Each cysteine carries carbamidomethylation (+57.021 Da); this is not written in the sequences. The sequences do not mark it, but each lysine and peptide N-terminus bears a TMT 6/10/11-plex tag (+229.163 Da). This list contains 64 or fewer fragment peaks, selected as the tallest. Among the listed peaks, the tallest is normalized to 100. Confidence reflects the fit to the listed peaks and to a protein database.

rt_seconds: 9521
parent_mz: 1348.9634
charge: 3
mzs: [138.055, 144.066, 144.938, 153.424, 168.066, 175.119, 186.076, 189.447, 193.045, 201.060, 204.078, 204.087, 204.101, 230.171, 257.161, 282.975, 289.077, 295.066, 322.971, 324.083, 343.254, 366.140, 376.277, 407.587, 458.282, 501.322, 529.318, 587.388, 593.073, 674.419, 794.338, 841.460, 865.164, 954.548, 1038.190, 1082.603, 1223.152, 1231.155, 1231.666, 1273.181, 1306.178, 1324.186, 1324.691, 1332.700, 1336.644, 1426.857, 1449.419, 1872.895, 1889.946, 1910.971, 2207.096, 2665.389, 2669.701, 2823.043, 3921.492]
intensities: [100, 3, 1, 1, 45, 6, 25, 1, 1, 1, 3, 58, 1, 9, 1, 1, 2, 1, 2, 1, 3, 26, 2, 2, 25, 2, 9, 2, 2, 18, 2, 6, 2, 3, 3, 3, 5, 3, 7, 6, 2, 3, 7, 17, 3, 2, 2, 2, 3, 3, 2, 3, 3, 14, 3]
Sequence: LDAPTNLQFVN(HexNAc3Hex6)ETDSTVLVR via the M+2 peak
Probability correct: 90%
PTMs: an N-glycan of composition HexNAc3Hex6 on N11
Formula: C165[13C]4H277N30[15N]O81
Theoretical neutral mass: 4041.8614 Da
Protein match: Fibronectin (FN1, P02751)
Protein positions: 997-1016
Precursor neutral mass: 4043.868 Da (M+2 peak)
Stretches of unproven order: P4-N6, F9-D14, T16-V19
Marked peaks: 138.055 = oxonium HexNAc fragment | 144.066 = oxonium HexNAc fragment | 168.066 = oxonium HexNAc-2H2O | 175.119 = y1 | 186.076 = oxonium HexNAc-H2O | 204.087 = oxonium HexNAc | 230.171 = cleaved tag | 257.161 = y2-NH3 | 343.254 = b1 | 366.140 = oxonium HexHexNAc | 458.282 = b2 | 501.322 = a3 | 529.318 = b3 | 587.388 = y5 | 674.419 = y6 | 841.460 = b6 | 954.548 = b7 | 1082.603 = b8 | 1231.155 = Y0++ | 1231.666 = Y0++ isotope | 1332.700 = Y1++

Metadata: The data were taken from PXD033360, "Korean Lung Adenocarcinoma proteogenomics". Origin (species): Homo sapiens. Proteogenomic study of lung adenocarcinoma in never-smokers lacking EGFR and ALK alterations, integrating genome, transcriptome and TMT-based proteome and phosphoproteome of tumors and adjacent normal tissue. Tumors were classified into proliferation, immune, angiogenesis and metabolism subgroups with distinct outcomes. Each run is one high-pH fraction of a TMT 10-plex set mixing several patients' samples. Sample details: material: lung tissue; clinical group: never-smoker lung adenocarcinoma without EGFR or ALK alteration; extract: tryptic peptides, high-pH reversed-phase fraction, global proteome; fraction: 8. The sample was digested using trypsin. Tandem mass spectra were obtained on Q Exactive by means of HCD fragmentation.